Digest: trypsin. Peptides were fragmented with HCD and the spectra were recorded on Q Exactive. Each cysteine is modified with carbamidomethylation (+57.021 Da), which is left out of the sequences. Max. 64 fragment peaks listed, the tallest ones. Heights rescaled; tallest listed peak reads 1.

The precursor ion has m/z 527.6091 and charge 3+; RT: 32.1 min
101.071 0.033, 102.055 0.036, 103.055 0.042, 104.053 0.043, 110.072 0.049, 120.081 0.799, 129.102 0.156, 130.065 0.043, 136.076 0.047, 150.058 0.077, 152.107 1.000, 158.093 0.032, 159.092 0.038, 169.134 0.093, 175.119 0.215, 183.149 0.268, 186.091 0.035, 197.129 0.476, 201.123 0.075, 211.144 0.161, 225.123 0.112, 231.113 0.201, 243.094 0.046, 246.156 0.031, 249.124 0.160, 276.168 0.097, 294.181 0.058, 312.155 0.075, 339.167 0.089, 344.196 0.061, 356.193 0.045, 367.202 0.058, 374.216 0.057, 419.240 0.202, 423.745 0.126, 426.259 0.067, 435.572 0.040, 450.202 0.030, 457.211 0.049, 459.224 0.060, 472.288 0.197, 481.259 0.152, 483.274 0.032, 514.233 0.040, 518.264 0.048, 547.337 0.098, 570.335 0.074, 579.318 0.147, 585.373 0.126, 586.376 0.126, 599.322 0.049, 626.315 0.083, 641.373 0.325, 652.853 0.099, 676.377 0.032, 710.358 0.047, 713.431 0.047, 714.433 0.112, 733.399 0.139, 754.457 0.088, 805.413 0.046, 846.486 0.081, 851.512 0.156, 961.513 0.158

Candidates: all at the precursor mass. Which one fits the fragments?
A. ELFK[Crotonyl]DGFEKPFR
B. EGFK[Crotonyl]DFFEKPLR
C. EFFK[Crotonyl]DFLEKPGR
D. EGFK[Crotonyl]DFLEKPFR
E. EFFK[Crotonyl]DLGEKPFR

The peptide is EFFK[Crotonyl]DLGEKPFR (E). The number of matched b and y ions is 4 for A, 1 for B, 7 for C, 4 for D and 12 for E.

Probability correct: 0.99
Assignments: 175.119 y1; 419.240 y3; 547.337 y4; 676.377 y5; 733.399 y6; 367.202 y6(2+); 846.486 y7; 423.745 y7(2+); 961.513 y8; 481.259 y8(2+); 579.318 y9(2+); 652.853 y10(2+); 435.572 y10(3+); 158.093 y1-NH3; 102.055 a1; 249.124 a2; 459.224 int FK[Crotonyl]D; 120.081 F immonium